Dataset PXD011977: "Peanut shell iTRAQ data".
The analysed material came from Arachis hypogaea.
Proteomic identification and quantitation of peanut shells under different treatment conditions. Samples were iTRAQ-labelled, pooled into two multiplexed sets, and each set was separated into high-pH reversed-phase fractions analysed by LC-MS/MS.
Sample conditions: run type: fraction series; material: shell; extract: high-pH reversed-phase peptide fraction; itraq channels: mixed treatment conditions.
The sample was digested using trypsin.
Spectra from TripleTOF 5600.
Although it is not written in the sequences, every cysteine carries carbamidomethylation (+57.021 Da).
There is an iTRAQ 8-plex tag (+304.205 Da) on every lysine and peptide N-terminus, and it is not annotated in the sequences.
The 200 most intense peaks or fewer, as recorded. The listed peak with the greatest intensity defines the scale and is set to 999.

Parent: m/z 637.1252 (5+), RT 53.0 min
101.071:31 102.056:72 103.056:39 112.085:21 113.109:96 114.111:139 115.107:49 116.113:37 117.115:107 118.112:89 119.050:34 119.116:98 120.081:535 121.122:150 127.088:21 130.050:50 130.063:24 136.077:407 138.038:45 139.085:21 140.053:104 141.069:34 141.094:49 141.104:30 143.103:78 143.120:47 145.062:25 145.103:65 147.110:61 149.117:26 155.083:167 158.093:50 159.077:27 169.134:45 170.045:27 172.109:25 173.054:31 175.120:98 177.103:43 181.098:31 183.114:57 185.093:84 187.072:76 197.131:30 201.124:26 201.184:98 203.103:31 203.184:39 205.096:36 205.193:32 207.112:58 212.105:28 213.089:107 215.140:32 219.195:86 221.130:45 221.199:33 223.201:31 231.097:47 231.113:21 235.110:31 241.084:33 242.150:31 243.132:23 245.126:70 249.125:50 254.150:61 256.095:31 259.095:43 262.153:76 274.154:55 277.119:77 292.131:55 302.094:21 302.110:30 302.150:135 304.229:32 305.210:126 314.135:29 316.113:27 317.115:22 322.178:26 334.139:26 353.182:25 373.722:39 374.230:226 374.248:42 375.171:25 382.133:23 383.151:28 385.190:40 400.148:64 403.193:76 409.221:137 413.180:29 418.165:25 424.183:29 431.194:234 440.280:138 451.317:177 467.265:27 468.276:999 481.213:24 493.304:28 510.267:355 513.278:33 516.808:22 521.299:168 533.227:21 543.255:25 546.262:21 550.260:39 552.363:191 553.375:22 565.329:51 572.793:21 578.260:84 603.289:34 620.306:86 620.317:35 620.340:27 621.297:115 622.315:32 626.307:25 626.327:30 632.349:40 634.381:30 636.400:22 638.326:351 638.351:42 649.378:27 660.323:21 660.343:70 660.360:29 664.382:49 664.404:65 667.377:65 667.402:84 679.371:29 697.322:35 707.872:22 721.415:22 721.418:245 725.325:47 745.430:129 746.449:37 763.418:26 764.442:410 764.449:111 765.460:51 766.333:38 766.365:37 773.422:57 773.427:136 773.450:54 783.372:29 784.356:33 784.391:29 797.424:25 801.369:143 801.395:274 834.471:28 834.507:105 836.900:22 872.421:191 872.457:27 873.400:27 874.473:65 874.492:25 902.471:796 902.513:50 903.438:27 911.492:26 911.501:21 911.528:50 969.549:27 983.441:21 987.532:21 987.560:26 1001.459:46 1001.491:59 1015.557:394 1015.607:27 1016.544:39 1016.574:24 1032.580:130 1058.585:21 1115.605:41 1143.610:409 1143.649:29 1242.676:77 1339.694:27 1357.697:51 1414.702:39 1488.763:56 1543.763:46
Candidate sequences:
* YPVGISGDGTVTELPGFEFFPDTK - 0.99
Formula: C134[13C]14H221N31[15N]2O44; Mass error: -18.3 ppm; Intensity explained: 30%; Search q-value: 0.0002; Measured neutral mass: 3180.590 Da
Assignments:
ion	m/z
Imm-E	102.06
reporter	113.11
reporter	114.11
reporter	115.11
reporter	116.11
reporter	117.12
reporter	118.11
reporter	119.12
reporter	121.12
Imm-Y	136.08
int(PVG)	254.15
int(PGF)	302.15
tag ion	305.21
int(PDT)	314.14
int(GFE)	334.14
y4-H2O++	373.72
int(PGFE)	431.19
a1	440.28
y1	451.32
b1	468.28
y2	552.36
b2	565.33
int(PGFEF)	578.26
y3-H2O	649.38
b3	664.40
y3	667.40
b4	721.42
int(PGFEFF)	725.33
y4-H2O	746.45
y4	764.45
b5	834.51
y5	911.53
y15++	1016.54
y6	1058.59
y23++	1357.70
y10	1488.76